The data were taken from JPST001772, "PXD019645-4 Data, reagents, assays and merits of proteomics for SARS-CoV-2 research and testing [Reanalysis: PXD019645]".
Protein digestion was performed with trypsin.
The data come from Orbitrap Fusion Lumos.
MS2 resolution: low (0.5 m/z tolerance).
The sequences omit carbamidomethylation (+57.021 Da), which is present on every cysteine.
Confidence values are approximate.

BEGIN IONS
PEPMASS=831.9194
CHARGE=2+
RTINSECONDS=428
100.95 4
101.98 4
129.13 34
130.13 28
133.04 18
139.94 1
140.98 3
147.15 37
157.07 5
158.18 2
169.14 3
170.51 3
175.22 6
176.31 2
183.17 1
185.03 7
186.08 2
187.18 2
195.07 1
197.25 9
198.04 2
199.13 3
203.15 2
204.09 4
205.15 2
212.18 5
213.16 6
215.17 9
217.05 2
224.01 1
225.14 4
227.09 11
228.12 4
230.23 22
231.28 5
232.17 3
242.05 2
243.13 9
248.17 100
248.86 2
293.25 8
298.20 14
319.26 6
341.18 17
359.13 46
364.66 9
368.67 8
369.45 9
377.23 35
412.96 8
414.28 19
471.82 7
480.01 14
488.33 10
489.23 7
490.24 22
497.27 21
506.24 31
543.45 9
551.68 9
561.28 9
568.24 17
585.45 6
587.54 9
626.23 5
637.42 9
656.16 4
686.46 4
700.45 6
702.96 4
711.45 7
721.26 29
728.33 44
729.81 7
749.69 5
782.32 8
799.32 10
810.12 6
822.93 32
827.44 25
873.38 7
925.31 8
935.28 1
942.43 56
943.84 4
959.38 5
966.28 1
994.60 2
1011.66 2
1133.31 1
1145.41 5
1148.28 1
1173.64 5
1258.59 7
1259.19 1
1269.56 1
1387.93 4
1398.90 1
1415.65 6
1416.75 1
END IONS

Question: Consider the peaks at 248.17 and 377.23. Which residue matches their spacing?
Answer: Delta = 129.06; match: glutamate (E) (residue mass 129.04).

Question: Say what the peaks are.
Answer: 147.15 (y1), 248.17 (y2), 377.23 (y3), 490.24 (y4), 561.28 (y5), 721.26 (y6), 497.27 (b4), 568.24 (b5), 728.33 (b6), 827.44 (b7), 414.28 (b7++), 942.43 (b8), 551.68 (b9++), 1173.64 (b10), 1415.65 (b12), 359.13 (y3-H2O), 711.45 (b6-NH3), 925.31 (b8-NH3), 1269.56 (b11-NH3), 129.13 (a1), 341.18 (a3), 700.45 (a6), 1258.59 (a11), 822.93 (parent-H2O++), 1416.75 (b12 isotope)

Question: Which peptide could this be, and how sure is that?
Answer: RIVQACVDCALETK
Probability correct: 0.99
Other contenders: none in contention

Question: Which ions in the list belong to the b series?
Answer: b4, b5, b6, b7, b8, b9, b10 and b12.

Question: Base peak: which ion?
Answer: The ion y2 accounts for m/z 248.17: the last 2 residues (TK), charge 1+.

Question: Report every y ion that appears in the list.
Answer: y1, y2, y3, y4, y5 and y6.